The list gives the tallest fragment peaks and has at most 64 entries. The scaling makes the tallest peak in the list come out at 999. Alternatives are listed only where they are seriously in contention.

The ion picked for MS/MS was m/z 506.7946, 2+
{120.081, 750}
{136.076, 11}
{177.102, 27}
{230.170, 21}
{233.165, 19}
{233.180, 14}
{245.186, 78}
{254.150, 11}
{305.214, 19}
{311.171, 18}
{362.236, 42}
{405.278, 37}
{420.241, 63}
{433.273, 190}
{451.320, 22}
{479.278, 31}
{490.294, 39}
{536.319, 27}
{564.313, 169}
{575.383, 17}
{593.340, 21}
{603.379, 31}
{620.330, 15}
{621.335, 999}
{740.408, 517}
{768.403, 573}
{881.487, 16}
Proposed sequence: [TMTpro]-GAMGFIL
Match probability: 0.50
Other contenders: [TMTpro]-GAMGFLL (prob. 0.50)
The I/L forms fit the peaks equally well.
Neutral mass: 1011.575 Da
Peaks accounted for, taking the likeliest candidate: {"245.186": "y2", "362.236": "b1", "433.273": "b2", "564.313": "b3", "621.335": "b4", "768.403": "b5", "881.487": "b6", "405.278": "a2", "536.319": "a3", "593.340": "a4", "740.408": "a5", "120.081": "immonium F", "305.214": "tag ion"}

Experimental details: organism=Rattus norvegicus. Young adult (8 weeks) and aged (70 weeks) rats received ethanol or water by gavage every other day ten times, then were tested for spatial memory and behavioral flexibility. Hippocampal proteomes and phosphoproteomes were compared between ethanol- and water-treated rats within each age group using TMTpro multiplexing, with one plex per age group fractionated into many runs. Protein cleavage by trypsin. MS/MS acquired on Q Exactive HF.